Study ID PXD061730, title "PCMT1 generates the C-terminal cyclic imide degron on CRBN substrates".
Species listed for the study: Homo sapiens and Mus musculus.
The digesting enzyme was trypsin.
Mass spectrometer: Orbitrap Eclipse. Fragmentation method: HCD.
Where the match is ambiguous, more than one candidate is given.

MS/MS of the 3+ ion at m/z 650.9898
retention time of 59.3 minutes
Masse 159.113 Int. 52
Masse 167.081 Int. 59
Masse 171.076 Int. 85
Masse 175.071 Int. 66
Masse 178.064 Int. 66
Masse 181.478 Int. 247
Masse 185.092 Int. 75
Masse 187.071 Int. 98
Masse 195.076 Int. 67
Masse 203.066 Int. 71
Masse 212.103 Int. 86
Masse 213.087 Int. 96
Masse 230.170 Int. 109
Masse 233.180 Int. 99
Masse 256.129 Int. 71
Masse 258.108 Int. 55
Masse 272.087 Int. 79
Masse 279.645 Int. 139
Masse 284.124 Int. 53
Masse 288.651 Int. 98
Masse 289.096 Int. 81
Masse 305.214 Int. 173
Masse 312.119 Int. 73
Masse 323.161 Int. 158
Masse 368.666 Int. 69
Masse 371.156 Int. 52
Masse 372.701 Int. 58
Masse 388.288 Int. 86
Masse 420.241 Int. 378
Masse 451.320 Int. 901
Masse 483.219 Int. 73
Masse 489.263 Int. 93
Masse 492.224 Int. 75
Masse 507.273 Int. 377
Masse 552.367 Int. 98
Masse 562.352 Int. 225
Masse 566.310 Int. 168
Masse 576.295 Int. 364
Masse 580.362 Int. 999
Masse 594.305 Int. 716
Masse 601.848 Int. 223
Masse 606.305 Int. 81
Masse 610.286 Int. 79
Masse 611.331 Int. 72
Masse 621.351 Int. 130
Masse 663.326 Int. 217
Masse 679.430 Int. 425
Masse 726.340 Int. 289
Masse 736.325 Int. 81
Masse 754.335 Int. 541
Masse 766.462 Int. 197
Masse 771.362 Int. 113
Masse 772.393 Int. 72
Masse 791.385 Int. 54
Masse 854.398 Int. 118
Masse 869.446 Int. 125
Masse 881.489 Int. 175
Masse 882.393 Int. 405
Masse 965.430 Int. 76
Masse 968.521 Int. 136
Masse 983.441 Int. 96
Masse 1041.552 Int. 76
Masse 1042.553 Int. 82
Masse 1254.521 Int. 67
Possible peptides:
* [TMTpro]-DSSC[Carbamidomethyl]QTSN[Deamidated]SVEK[TMTpro] (0.99)
PTMs: a TMTpro tag on the N-terminus, carbamidomethylation on C4, deamidation on N8 and a TMTpro tag on K12
Calculated monoisotopic mass: 1949.9497 Da
Matched intensity: 66%
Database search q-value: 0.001
Species: Mus musculus
Annotated peaks:
451.320: y1
580.362: y2
679.430: y3
766.462: y4
881.489: y5
968.521: y6
420.241: b1
507.273: b2
594.305: b3
754.335: b4
882.393: b5
983.441: b6
562.352: y2-H2O
489.263: b2-H2O
576.295: b3-H2O
736.325: b4-H2O
965.430: b6-H2O
1254.521: b9-H2O
566.310: a3
726.340: a4
854.398: a5
175.071: internal SS
203.066: internal SN[Deamidated]
289.096: internal C[Carbamidomethyl]Q
305.214: whole tag